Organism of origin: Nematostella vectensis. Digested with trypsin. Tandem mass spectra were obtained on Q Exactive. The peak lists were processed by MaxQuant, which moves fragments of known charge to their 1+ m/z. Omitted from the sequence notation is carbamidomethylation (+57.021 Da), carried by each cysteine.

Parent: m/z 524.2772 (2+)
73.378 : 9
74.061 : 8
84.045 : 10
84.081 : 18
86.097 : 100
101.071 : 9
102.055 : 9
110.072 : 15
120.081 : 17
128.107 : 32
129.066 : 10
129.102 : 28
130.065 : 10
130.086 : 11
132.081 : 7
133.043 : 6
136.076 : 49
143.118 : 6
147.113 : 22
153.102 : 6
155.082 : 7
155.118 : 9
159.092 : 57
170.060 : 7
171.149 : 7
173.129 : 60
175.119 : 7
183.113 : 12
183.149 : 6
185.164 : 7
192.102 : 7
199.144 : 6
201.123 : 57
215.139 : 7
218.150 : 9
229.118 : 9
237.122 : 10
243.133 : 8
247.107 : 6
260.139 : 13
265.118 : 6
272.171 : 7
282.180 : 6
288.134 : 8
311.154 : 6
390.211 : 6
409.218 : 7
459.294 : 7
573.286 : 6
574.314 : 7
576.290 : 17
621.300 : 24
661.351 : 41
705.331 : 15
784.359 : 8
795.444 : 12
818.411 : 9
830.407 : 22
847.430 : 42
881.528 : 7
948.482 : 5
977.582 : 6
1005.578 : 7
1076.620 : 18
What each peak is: 147.11 is y1 +K; 218.15 is y2 +A; 459.29 is y4 +QL; 574.31 is y5 +D; 661.35 is y6 +S; 847.43 is y7 +W; 948.48 is y8 +T; 201.12 is b2 +VT; 830.41 is b7; 129.10 is y1-H2O; 130.09 is y1-NH3; 183.11 is b2-H2O; 173.13 is a2; 260.14 is int. TW-CO; 288.13 is int. TW; 74.06 is imm. T; 84.05 is imm. Q-NH3; 84.08 is imm. K-NH3; 86.10 is imm. L/I; 101.07 is imm. Q; 159.09 is imm. W
Top hit: VTWSDQLAK 99%
Bonds covered: 7 of 8; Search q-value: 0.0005; Protein: SCP domain-containing protein (NEMVEDRAFT_v1g214210, A7SLP0); Order taken from the database: Q6-L7